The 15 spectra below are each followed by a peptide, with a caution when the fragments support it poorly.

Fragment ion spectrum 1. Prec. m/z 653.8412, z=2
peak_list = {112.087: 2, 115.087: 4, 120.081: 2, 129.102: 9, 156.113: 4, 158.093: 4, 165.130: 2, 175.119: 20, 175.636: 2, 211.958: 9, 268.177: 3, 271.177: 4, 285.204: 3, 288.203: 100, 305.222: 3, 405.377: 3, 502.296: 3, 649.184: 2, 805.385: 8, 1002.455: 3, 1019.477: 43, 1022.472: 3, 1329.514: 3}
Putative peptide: KRFEEDVDIR [0.90]
Explained intensity: 83%
Residues whose order the peaks leave open: K1-R2, F3-D6, V7-D8
Fragment matches:
112.087	immonium R-NH3
120.081	immonium F
158.093	y1-NH3
175.119	y1
268.177	b2-NH3
271.177	y2-NH3
285.204	b2
288.203	y2
502.296	y4
805.385	b6
1002.455	b8-NH3
1019.477	b8
1022.472	y8

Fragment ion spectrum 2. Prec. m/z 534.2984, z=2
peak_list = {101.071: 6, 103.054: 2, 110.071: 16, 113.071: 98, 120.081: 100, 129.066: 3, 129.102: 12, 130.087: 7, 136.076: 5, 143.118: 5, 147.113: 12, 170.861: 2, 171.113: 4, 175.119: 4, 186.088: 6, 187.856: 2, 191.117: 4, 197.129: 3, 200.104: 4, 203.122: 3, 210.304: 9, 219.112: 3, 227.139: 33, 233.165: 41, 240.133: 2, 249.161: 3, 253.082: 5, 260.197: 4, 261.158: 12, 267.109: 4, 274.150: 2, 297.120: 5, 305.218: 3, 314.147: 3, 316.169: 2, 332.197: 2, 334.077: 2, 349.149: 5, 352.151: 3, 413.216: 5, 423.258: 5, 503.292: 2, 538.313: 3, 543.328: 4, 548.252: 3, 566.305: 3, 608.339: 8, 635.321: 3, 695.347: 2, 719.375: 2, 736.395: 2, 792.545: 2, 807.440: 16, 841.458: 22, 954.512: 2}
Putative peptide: LFAQGQYIK [0.99]
Explained intensity: 50%
Residues whose order the peaks leave open: G5-Q6
Fragment matches:
101.071	immonium Q
120.081	immonium F
129.102	y1-H2O
130.087	y1-NH3
136.076	immonium Y
147.113	y1
186.088	int. QG
191.117	int. FA-CO
200.104	int. AQ
219.112	int. FA
233.165	a2
260.197	y2
261.158	b2
314.147	int. QGQ
332.197	b3
349.149	int. GQY
423.258	y3
608.339	y5
719.375	y6-NH3
736.395	y6
807.440	y7
954.512	y8

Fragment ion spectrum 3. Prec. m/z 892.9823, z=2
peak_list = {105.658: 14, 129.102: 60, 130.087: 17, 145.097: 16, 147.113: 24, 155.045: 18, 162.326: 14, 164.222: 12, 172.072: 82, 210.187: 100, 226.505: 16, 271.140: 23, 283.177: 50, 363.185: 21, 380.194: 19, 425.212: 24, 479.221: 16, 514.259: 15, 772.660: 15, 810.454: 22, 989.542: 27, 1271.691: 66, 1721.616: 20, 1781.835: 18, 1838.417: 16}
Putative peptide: GNVTAAPGKPSMLVVSEK [0.90]
Explained intensity: 59%
Residues whose order the peaks leave open: G1-N2, T4-A6, P7-K9, P10-V15, S16-E17
Fragment matches:
129.102	y1-H2O
130.087	y1-NH3
147.113	y1
155.045	b2-NH3
172.072	b2
271.140	b3
283.177	int. PGK
363.185	y3
425.212	b5-H2O
514.259	b6
989.542	y9
1271.691	y12

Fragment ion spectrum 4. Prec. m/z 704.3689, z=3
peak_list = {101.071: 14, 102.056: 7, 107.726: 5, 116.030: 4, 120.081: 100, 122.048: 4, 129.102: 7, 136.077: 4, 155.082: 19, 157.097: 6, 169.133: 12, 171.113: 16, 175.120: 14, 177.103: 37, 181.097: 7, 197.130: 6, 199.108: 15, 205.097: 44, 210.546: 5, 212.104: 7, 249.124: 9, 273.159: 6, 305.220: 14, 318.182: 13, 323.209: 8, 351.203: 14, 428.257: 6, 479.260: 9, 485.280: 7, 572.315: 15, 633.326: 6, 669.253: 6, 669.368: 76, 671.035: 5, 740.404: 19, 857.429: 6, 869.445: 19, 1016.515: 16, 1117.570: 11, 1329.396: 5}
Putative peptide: GFLPTPGPVQTFEAPSGPGVR [0.99]
Explained intensity: 87%
Residues whose order the peaks leave open: G1-F2, P4-Q10, P18-V20
Fragment matches:
101.071	immonium Q
102.056	immonium E
120.081	immonium F
129.102	int. GV-CO
155.082	int. PG
157.097	int. GV
169.133	int. PV-CO
171.113	int. PT-CO
175.120	y1
177.103	a2
181.097	int. PT-H2O
197.130	int. PV
199.108	int. PT
205.097	b2
212.104	int. GPG
249.124	int. TF
318.182	b3
351.203	int. PGPV
428.257	y4
479.260	int. PGPVQ
485.280	y5
572.315	y6
669.368	y7
740.404	y8
869.445	y9
1016.515	y10
1117.570	y11

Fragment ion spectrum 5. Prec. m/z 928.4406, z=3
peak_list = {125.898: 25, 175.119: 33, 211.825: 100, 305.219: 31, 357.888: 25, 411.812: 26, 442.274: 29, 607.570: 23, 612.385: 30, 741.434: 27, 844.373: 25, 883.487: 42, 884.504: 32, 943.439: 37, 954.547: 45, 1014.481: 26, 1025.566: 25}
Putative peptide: ERDESVQVAQGEGDEEAAAAEAVAPVR [0.90]
Explained intensity: 55%
Residues whose order the peaks leave open: E1-Q7, Q10-E16, A22-V23, A24-V26
Fragment matches:
175.119	y1
442.274	y4
612.385	y6
741.434	y7
844.373	b7
883.487	y9
943.439	b8
954.547	y10
1014.481	b9
1025.566	y11

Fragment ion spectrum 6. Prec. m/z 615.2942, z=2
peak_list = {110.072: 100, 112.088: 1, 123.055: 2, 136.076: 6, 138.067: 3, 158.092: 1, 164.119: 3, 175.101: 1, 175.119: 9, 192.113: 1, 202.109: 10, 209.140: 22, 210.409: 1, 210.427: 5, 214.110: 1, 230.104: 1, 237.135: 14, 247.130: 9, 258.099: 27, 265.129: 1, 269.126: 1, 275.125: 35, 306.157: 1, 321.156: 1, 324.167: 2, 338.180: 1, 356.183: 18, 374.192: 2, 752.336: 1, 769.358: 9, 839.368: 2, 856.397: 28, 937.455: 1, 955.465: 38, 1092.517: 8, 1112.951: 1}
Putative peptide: HHVSPNGYYR [0.99]
Explained intensity: 84%
Residues whose order the peaks leave open: P5-Y8
Fragment matches:
110.072	immonium H
112.088	immonium R-NH3
136.076	immonium Y
158.092	y1-NH3
175.119	y1
209.140	int. HV-CO
237.135	int. HV
247.130	a2
269.126	int. PNG
275.125	b2
306.157	int. HVS-H2O
321.156	y2-NH3
324.167	int. HVS
338.180	y2
356.183	b3-H2O
374.192	b3
752.336	y6-NH3
769.358	y6
839.368	y7-NH3
856.397	y7
937.455	y8-H2O
955.465	y8
1092.517	y9

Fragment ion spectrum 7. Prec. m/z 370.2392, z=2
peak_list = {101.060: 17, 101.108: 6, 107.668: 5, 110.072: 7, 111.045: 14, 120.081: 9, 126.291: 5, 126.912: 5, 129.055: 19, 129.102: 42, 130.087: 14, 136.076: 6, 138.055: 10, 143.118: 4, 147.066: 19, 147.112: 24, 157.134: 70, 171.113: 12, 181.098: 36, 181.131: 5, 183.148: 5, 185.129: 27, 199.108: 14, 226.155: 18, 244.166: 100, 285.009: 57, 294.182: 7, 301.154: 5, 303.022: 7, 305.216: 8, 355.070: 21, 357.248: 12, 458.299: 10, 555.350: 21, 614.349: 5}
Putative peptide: LAPTLPK [0.99]
Explained intensity: 63%
Residues whose order the peaks leave open: L1-A2
Fragment matches:
101.108	immonium K
129.102	y1-H2O
130.087	y1-NH3
147.112	y1
157.134	a2
171.113	int. PT-CO
181.098	int. PT-H2O
185.129	b2
199.108	int. PT
226.155	y2-H2O
244.166	y2
357.248	y3
458.299	y4
555.350	y5

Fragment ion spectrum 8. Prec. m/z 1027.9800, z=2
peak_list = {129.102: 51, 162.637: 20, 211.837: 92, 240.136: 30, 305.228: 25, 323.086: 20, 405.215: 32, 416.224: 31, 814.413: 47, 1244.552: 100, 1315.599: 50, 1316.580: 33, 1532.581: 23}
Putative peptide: KEFYTAAGGGSGDAAAANPSGR [0.60]
Fragment matches:
240.136	b2-H2O
405.215	b3
416.224	y4
814.413	y9
1244.552	y15
1315.599	y16

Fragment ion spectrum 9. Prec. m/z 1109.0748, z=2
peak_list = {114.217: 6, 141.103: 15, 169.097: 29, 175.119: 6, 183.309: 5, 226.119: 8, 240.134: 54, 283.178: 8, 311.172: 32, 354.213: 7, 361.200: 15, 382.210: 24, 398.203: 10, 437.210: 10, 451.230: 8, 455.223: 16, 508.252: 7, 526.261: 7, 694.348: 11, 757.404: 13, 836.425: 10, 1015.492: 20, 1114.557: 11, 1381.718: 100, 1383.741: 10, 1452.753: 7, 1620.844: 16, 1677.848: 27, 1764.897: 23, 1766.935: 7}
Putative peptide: AAPAAASGPAAPAVVGSNPAVEWR [0.95]
Explained intensity: 89%
Residues whose order the peaks leave open: A1-P3, P12-V14, G16-N18, P19-E22
Fragment matches:
141.103	int. AP-CO
169.097	int. AP
175.119	y1
226.119	int. GPA
240.134	b3
283.178	a4
311.172	b4
354.213	a5
361.200	y2
382.210	b5
398.203	int. PAAAS
455.223	int. PAAASG
694.348	b9
757.404	y6
836.425	b11
1015.492	y9
1114.557	y10
1381.718	y13
1452.753	y14
1620.844	y16
1677.848	y17
1764.897	y18

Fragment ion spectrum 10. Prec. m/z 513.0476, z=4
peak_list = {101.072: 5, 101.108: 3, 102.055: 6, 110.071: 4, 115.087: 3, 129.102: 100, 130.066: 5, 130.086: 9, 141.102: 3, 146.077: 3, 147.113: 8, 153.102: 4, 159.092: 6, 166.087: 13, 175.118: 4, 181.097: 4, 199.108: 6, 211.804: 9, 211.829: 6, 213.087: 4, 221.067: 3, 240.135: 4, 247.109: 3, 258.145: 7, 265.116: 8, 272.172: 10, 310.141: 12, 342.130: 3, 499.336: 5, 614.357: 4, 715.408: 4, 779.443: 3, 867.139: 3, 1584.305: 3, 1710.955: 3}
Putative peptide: KQLDIVKPEDLGVDVKPR [0.60]
Fragment matches:
101.072	immonium Q
101.108	a1
102.055	immonium E
175.118	y1
240.135	b2-NH3
272.172	y2
499.336	y4
614.357	y5

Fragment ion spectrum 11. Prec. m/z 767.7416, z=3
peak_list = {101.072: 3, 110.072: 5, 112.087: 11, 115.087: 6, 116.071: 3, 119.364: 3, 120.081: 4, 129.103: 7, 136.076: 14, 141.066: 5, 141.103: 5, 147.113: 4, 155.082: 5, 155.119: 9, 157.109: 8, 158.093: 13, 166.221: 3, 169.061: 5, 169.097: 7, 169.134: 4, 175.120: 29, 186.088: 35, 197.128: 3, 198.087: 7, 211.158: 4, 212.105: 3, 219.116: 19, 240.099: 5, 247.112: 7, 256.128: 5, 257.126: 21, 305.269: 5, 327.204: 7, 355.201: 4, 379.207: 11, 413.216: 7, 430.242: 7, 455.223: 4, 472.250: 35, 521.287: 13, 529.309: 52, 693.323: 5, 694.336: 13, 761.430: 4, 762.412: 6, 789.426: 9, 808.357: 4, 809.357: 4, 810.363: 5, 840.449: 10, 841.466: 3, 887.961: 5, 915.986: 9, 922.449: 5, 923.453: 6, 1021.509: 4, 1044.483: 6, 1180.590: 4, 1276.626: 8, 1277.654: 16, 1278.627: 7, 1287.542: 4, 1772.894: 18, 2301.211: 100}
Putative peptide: RVTDFGIPAYQGRPVDVPASR [0.90]
Explained intensity: 50%
Residues whose order the peaks leave open: R1-D4, F5-I7, P8-R13, P14-D16, P18-S20
Fragment matches:
101.072	immonium Q
112.087	immonium R-NH3
120.081	b2-NH3^2+
136.076	immonium Y
157.109	y1-H2O
158.093	y1-NH3
175.120	y1
256.128	int. PAS
413.216	y4-NH3
430.242	y4
455.223	b4-NH3
472.250	b4
529.309	y5
761.430	a7
789.426	b7
840.449	y8
1772.894	b16
2301.211	prec

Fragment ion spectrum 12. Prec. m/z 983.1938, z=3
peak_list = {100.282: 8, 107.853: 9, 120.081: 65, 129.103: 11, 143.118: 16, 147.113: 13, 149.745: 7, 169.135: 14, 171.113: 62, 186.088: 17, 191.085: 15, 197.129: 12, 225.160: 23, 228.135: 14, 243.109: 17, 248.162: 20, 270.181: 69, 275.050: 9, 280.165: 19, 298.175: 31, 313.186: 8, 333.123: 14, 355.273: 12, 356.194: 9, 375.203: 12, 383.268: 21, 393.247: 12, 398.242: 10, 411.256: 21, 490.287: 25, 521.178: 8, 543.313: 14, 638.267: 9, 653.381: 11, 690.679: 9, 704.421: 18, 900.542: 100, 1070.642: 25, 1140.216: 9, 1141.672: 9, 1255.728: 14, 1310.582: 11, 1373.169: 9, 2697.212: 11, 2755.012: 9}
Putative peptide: VAVIGAGTM[Oxidation]GGGISMNFLNAGIPVTILETK [0.50]; alternatively VAVIGAGTMGGGISM[Oxidation]NFLNAGIPVTILETK [0.40]
Too few site-determining ions to place the modification firmly.
Fragment matches for the leading candidate:
120.081	immonium F
129.103	y1-H2O
143.118	a2
147.113	y1
169.135	int. PV-CO
171.113	b2
186.088	int. NA
197.129	int. PV
228.135	int. LN
243.109	int. NAG
248.162	y2
270.181	b3
280.165	int. PVT-H2O
298.175	int. PVT
333.123	int. SMN
356.194	int. LNAG
375.203	int. NFL
383.268	b4
393.247	y7-H2O^2+
490.287	y4
704.421	y6
900.542	y8
1070.642	y10
1141.672	y11
1255.728	y12

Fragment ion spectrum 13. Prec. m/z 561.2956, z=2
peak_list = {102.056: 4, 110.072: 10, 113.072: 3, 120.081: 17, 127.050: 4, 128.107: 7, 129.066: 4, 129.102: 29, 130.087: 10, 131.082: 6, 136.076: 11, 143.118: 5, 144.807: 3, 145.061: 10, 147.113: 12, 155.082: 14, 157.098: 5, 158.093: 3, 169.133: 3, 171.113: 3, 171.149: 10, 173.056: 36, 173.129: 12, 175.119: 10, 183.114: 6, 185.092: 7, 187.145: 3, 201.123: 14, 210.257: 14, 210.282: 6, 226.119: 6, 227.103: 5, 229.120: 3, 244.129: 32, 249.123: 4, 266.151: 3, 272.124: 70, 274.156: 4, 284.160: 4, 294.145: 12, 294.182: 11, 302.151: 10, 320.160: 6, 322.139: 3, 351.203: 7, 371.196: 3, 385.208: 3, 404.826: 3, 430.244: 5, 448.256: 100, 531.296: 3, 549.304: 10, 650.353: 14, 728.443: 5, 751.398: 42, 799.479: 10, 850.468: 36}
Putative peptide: DGVVTTTPGFK [0.99]
Explained intensity: 74%
Residues whose order the peaks leave open: D1-G2
Fragment matches:
120.081	immonium F
129.102	y1-H2O
130.087	y1-NH3
145.061	a2
147.113	y1
155.082	int. PG
157.098	int. GV
173.056	b2
173.129	int. VT-CO
183.114	int. VT-H2O
201.123	int. VT
244.129	a3
266.151	y5-H2O^2+
272.124	b3
294.182	y2
302.151	int. PGF
351.203	y3
371.196	b4
430.244	y4-H2O
448.256	y4
531.296	y5-H2O
549.304	y5
650.353	y6
751.398	y7
850.468	y8

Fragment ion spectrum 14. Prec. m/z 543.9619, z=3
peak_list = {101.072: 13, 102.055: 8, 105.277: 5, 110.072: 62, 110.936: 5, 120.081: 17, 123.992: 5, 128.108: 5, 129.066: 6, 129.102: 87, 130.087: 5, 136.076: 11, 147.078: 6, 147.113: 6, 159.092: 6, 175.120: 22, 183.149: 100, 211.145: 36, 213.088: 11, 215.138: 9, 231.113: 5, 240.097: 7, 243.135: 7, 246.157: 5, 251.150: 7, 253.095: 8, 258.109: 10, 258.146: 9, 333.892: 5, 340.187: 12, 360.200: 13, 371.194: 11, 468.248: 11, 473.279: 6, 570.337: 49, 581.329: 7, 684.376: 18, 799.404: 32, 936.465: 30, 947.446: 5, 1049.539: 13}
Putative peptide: IPLEQLHDNPLNAR [0.99]
Explained intensity: 71%
Residues whose order the peaks leave open: I1-P2, L3-Q5
Fragment matches:
101.072	immonium Q
102.055	immonium E
110.072	immonium H
175.120	y1
183.149	a2
211.145	b2
215.138	int. LE-CO
240.097	int. EQ-H2O
243.135	int. LE
246.157	y2
251.150	int. LH
253.095	int. HD
258.109	int. EQ
340.187	int. PLE
360.200	y3
371.194	int. LEQ
468.248	int. PLEQ
473.279	y4
570.337	y5
581.329	b5
684.376	y6
799.404	y7
936.465	y8
1049.539	y9

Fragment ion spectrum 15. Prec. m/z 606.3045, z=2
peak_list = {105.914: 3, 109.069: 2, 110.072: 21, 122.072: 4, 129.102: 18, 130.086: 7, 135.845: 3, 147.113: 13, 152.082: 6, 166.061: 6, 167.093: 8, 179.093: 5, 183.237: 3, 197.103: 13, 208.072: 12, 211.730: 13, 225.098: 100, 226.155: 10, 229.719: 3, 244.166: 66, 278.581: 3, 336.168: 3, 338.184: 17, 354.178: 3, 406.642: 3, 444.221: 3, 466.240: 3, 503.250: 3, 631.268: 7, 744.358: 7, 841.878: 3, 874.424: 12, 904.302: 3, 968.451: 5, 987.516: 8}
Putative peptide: SHIGAGSVSGDPK [0.99]
Explained intensity: 75%
Residues whose order the peaks leave open: S1-H2, G4-A5, G6-V8, S9-D11
Fragment matches:
110.072	immonium H
129.102	y1-H2O
130.086	y1-NH3
147.113	y1
197.103	a2
225.098	b2
226.155	y2-H2O
244.166	y2
336.168	y7-H2O^2+
338.184	b3
466.240	b5
503.250	y5
874.424	y10
968.451	b11
987.516	y11

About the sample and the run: The specimen is from Cupriavidus necator H16. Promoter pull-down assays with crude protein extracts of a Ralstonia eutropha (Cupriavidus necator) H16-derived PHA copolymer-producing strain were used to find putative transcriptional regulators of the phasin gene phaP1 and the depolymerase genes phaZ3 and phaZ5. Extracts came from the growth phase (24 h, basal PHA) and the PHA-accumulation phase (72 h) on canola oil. The digest was prepared with trypsin. MS instrument: Q Exactive HF. Fragment m/z values are singly charged equivalents where a charge could be assigned, and as recorded otherwise.